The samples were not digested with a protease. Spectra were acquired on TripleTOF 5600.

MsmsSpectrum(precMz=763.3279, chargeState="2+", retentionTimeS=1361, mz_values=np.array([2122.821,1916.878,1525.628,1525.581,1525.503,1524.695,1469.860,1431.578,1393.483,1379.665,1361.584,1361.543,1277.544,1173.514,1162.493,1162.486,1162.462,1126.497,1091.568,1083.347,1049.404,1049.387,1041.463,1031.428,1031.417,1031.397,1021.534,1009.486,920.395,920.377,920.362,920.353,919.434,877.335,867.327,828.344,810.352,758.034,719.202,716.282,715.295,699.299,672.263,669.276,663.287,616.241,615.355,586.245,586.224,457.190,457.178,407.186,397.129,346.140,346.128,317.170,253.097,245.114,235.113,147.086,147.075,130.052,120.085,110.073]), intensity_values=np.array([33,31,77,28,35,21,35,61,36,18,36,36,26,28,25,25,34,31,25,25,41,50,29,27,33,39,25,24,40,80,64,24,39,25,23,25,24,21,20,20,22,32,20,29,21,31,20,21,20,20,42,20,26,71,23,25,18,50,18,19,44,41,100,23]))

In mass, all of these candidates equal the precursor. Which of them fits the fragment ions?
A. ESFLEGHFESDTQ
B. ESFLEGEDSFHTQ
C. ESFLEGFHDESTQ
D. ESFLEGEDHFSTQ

Answer: C
b and y ions matched to peaks: 5 for A, 5 for B, 7 for C and 5 for D.

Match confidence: 99%
Fragment ions:
110.073	immonium H
130.052	y1-NH3
147.075	y1
346.140	b3-H2O
457.178	GFHD internal
663.287	b6
716.282	y6
810.352	b7
920.377	y8
1031.397	y9-H2O
1049.404	y9
1162.493	y10
1361.584	b12-H2O
1525.628	prec